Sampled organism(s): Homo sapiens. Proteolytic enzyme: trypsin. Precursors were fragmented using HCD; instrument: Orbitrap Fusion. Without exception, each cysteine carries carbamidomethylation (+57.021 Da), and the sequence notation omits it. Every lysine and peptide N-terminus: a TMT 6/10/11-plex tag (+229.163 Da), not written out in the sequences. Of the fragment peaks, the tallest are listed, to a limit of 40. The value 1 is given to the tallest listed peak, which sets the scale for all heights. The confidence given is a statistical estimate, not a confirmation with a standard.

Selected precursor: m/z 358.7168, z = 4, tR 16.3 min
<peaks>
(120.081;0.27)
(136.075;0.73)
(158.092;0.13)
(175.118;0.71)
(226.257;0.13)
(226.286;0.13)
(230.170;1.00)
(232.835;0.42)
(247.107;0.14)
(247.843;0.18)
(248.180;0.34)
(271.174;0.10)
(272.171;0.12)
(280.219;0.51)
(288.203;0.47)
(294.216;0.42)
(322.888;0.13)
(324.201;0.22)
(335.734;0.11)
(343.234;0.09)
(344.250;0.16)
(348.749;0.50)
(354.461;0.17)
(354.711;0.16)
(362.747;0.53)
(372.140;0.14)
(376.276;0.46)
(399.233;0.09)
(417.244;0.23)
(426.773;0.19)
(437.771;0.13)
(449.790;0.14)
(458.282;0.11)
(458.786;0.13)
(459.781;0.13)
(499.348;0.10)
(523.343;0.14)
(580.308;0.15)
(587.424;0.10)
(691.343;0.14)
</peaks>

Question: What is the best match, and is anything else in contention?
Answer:
- KHQYEIR	0.99

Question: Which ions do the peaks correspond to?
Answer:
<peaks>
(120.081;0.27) unassigned
(136.075;0.73) imm. Y
(158.092;0.13) y1-17
(175.118;0.71) y1
(226.257;0.13) unassigned
(226.286;0.13) unassigned
(230.170;1.00) intact tag
(232.835;0.42) unassigned
(247.107;0.14) unassigned
(247.843;0.18) unassigned
(248.180;0.34) unassigned
(271.174;0.10) y2-17
(272.171;0.12) unassigned
(280.219;0.51) unassigned
(288.203;0.47) y2
(294.216;0.42) b1^2+
(322.888;0.13) unassigned
(324.201;0.22) unassigned
(335.734;0.11) unassigned
(343.234;0.09) unassigned
(344.250;0.16) unassigned
(348.749;0.50) unassigned
(354.461;0.17) parent-17^4+
(354.711;0.16) parent-17^4+ isotope
(362.747;0.53) b2^2+
(372.140;0.14) unassigned
(376.276;0.46) unassigned
(399.233;0.09) y3-18
(417.244;0.23) y3
(426.773;0.19) b3^2+
(437.771;0.13) unassigned
(449.790;0.14) unassigned
(458.282;0.11) unassigned
(458.786;0.13) unassigned
(459.781;0.13) unassigned
(499.348;0.10) unassigned
(523.343;0.14) unassigned
(580.308;0.15) y4
(587.424;0.10) b1
(691.343;0.14) y5-17
</peaks>

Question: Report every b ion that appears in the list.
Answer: b1, b2 and b3.